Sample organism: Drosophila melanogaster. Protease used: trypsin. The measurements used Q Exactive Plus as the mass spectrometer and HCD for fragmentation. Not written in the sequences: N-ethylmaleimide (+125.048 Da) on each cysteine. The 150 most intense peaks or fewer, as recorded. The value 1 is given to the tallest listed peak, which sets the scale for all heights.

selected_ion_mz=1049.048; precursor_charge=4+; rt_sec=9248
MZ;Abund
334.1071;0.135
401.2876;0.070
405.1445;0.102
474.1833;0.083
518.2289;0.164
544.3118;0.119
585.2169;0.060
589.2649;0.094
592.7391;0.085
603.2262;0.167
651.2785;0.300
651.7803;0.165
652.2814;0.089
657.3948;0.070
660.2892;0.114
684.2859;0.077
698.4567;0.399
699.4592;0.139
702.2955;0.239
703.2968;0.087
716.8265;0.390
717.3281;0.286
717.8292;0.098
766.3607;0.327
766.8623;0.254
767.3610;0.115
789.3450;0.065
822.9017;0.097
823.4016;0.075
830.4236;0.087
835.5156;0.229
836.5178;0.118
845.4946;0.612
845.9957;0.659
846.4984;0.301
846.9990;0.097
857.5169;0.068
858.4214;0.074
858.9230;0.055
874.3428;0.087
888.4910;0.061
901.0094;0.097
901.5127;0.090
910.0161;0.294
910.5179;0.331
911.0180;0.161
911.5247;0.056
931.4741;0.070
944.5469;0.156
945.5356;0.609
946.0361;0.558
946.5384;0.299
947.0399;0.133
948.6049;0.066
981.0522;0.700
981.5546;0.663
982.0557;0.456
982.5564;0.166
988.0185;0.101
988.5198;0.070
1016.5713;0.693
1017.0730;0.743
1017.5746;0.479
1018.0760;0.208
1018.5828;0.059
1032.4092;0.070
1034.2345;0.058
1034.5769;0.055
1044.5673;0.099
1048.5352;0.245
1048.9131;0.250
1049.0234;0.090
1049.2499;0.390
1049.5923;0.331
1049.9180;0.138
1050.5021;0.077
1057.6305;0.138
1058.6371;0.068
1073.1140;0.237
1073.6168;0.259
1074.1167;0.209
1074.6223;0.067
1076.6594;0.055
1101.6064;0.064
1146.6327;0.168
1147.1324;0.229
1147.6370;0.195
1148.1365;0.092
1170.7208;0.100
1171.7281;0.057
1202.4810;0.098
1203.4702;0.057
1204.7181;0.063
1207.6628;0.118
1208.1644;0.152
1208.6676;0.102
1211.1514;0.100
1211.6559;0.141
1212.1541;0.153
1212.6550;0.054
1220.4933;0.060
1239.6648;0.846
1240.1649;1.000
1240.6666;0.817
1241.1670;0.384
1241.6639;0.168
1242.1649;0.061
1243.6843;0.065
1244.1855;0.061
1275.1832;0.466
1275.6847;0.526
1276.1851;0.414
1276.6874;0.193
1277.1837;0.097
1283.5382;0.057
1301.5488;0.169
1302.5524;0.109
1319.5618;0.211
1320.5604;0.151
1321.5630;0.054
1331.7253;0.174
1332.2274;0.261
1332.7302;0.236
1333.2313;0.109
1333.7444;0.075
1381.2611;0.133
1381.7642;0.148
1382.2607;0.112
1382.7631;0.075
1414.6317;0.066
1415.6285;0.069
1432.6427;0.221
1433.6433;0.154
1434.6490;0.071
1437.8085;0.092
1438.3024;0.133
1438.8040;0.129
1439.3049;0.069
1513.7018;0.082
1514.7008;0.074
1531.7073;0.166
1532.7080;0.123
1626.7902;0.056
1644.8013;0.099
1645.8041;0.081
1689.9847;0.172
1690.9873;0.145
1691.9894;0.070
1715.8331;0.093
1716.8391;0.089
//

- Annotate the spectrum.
  1240.16 = y22^2 13C | 1239.66 = y22^2 | 1240.67 = y22^2 13C2 | 1017.07 = y18^2 13C | 981.05 = y17^2 | 1016.57 = y18^2 | 981.55 = y17^2 13C | 846.00 = y14^2 13C | 845.49 = y14^2 | 945.54 = y16^2 | 946.04 = y16^2 13C | 1275.68 = y23^2 13C | 1017.57 = y18^2 13C2 | 1275.18 = y23^2 | 982.06 = y17^2 13C2 | 1276.19 = y23^2 13C2 | 698.46 = y6 | 1241.17 = y22^2 13C3 | 910.52 = y15^2 13C | 846.50 = y14^2 13C2 | 946.54 = y16^2 13C2 | 910.02 = y15^2 | 1332.23 = y24^2 13C | 1073.62 = y19^2 13C | 702.30 = b6 | 1073.11 = y19^2 | 1332.73 = y24^2 13C2 | 1147.13 = y20^2 13C | 835.52 = y7 | 1432.64 = b14 | 1319.56 = b13 | 1074.12 = y19^2 13C2 | 1018.08 = y18^2 13C3 | 1147.64 = y20^2 13C2 | 1276.69 = y23^2 13C3 | 1331.73 = y24^2 | 1689.98 = y14 | 1301.55 = b13-H2O | 1146.63 = y20^2 | 603.23 = b5 | 1531.71 = b15 | 982.56 = y17^2 13C3 | 911.02 = y15^2 13C2 | 1433.64 = b14 13C | 1212.15 = y21^2 13C2 | 1208.16 = y22-CH4SO^2 13C | 1320.56 = b13 13C | 1381.76 = y25^2 13C | 1690.99 = y14 13C | 1211.66 = y21^2 13C | 699.46 = y6 13C | 334.11 = int GEM[+15.9949] | 1381.26 = y25^2 | 947.04 = y16^2 13C3 | 1438.30 = y26^2 13C | 1438.80 = y26^2 13C2 | 1532.71 = b15 13C | 836.52 = y7 13C | 1207.66 = y22-CH4SO^2 | 1382.26 = y25^2 13C2 | 1302.55 = b13-H2O 13C | 1333.23 = y24^2 13C3 | 405.14 = int AGEM[+15.9949] | 1208.67 = y22-CH4SO^2 13C2 | 1211.15 = y21^2 | 1644.80 = b16 | 1202.48 = b12-H2O | 901.01 = y15-H2O^2 | 847.00 = y14^2 13C3 | 1715.83 = b17 | 1148.14 = y20^2 13C3 | 1437.81 = y26^2 | 901.51 = y15-H2O^2 13C | 1716.84 = b17 13C | 874.34 = b8 | 703.30 = b6 13C | 474.18 = b4 | 1513.70 = b15-H2O | 1645.80 = b16 13C | 684.29 = b6-H2O | 1382.76 = y25^2 13C3 | 1514.70 = b15-H2O 13C | 1434.65 = b14 13C2 | 401.29 = y3 | 1032.41 = b10 | 1691.99 = y14 13C2 | 1439.30 = y26^2 13C3 | 1415.63 = b14-NH3 | 1074.62 = y19^2 13C3 | 948.60 = y8 | 1414.63 = b14-H2O | 1204.72 = y10 | 585.22 = b5-H2O | 1220.49 = b12 | 911.52 = y15^2 13C3 | 1626.79 = b16-H2O | 1076.66 = y9 | 1321.56 = b13 13C2 | 1212.66 = y21^2 13C3

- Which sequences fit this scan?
  1) TQDEEVGDGTTSVIVLAGEM[+15.9949]LAAAEPFLQQQIHPTVIIR (99%)

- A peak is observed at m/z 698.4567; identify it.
  m/z 698.4567 corresponds to y6, i.e. the last 6 residues (PTVIIR), charge 1+.

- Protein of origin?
  T-complex protein 1 subunit gamma (CCT3, P48605), residues 87 to 125.